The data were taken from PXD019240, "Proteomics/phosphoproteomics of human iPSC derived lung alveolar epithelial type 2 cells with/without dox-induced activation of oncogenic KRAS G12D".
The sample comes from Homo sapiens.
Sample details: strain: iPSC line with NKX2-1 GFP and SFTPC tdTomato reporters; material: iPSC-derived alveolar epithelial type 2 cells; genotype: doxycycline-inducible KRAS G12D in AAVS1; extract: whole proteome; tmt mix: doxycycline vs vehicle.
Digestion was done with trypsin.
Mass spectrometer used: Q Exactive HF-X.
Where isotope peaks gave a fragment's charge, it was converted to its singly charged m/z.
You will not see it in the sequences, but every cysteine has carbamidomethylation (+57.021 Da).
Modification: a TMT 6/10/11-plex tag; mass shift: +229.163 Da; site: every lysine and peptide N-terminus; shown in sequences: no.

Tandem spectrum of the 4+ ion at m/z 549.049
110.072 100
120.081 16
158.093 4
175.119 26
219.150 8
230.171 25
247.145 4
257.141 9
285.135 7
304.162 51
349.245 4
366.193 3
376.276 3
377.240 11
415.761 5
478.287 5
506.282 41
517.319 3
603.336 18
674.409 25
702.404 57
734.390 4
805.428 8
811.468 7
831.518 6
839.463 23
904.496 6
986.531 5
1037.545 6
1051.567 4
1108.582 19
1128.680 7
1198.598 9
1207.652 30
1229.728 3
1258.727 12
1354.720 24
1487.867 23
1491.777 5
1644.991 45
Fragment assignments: 175.119 is y1, 304.162 is y2, 1037.545 is y7, 1108.582 is y8, 1207.652 is y9, 1354.720 is y10, 1491.777 is y11, 377.240 is b1, 506.282 is b2, 603.336 is b3, 702.404 is b4, 839.463 is b5, 986.531 is b6, 158.093 is y1-NH3, 349.245 is a1, 478.287 is a2, 674.409 is a4, 811.468 is a5, 219.150 is int(FV-CO), 247.145 is int(FV), 257.141 is int(HF-CO), 285.135 is int(HF), 110.072 is imm. H, 120.081 is imm. F, 230.171 is intact tag
Leading candidate: FEPVHFVASSSKDER
Estimated confidence: 99%
Calculated monoisotopic mass: 2192.1632 Da; Cleavages seen: 10 of 14; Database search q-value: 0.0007; Source protein: NF-kappa-B-repressing factor (NKRF, O15226); Organism: Homo sapiens; Precursor neutral mass: 2192.167 Da